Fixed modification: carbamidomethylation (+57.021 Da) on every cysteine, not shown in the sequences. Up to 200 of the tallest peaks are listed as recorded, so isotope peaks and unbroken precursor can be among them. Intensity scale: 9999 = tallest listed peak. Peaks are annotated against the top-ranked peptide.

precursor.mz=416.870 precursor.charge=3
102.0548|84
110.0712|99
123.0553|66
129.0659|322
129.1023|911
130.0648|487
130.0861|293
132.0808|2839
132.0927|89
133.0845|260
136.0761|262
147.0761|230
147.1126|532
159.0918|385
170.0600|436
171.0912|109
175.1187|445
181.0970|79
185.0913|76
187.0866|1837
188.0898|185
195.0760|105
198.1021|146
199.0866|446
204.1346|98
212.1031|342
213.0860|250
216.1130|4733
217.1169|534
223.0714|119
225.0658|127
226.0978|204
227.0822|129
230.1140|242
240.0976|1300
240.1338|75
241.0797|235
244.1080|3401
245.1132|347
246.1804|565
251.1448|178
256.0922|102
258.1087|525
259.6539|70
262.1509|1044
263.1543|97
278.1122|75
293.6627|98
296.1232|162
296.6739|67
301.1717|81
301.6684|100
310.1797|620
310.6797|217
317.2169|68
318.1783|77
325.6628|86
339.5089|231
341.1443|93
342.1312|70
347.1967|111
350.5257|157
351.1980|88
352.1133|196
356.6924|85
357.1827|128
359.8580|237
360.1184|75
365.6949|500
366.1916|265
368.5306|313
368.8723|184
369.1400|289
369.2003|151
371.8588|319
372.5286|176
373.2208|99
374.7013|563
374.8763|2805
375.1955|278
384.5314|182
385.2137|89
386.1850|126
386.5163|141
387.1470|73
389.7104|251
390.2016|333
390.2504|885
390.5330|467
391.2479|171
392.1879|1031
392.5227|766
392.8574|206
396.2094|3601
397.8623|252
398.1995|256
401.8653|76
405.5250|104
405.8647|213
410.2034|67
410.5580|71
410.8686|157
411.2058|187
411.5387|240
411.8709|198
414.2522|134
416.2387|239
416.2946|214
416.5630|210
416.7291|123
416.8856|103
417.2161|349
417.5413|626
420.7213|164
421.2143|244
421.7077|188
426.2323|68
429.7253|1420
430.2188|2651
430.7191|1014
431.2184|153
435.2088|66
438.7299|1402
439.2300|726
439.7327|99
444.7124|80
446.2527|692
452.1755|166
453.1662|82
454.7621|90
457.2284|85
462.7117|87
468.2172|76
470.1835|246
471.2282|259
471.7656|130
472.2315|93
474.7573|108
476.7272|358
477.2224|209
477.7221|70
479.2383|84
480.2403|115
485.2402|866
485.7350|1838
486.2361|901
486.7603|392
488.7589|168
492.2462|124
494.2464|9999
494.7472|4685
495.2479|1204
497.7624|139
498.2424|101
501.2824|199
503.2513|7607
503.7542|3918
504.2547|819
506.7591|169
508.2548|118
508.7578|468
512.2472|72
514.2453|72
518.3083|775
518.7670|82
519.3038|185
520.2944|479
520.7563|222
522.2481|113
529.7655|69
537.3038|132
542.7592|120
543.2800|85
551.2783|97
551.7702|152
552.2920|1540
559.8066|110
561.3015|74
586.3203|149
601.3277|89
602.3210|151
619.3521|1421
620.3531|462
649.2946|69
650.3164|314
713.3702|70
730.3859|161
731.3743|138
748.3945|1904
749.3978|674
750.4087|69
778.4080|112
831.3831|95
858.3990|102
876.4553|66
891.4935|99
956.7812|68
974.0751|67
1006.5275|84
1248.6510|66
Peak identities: 175.1187 y1 | 262.1509 y2 | 390.2504 y3 | 518.3083 y4 | 259.6539 y4++ | 619.3521 y5 | 310.1797 y5++ | 748.3945 y6 | 374.7013 y6++ | 876.4553 y7 | 438.7299 y7++ | 503.2513 y8++ | 397.8623 y9+++ | 244.1080 b2 | 373.2208 y3-NH3 | 501.2824 y4-NH3 | 251.1448 y4-NH3++ | 602.3210 y5-NH3 | 301.1717 y5-H2O++ | 301.6684 y5-NH3++ | 730.3859 y6-H2O | 731.3743 y6-NH3 | 365.6949 y6-H2O++ | 366.1916 y6-NH3++ | 429.7253 y7-H2O++ | 430.2188 y7-NH3++ | 494.2464 y8-H2O++ | 226.0978 b2-H2O | 216.1130 a2 | 410.8686 parent-H2O+++ | 212.1031 TQ-H2O internal | 230.1140 TQ internal | 240.0976 EQ-H2O internal | 258.1087 EQ internal | 102.0548 E immonium | 159.0918 W immonium | 217.1169 a2 iso1 | 245.1132 b2 iso1 | 263.1543 y2 iso1 | 310.6797 y5++ iso1 | 398.1995 y9+++ iso1 | 411.2058 parent-H2O+++ iso1 | 411.5387 parent-H2O+++ iso2 | 411.8709 parent-H2O+++ iso3 | 430.7191 y7-NH3++ iso1 | 431.2184 y7-NH3++ iso2 | 439.2300 y7++ iso1 | 439.7327 y7++ iso2 | 494.7472 y8-H2O++ iso1 | 495.2479 y8-H2O++ iso2 | 503.7542 y8++ iso1 | 504.2547 y8++ iso2 | 620.3531 y5 iso1 | 749.3978 y6 iso1
Candidate: GWEQETQKSR (0.99)
Modifications: none
Monoisotopic mass: 1247.5895 Da
Neutral mass: 1247.588 Da
Order not fixed by the main ion series: none

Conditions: Sample conditions: run type: standard. The technique used to fragment the peptides was HCD. Source: synthetic peptides.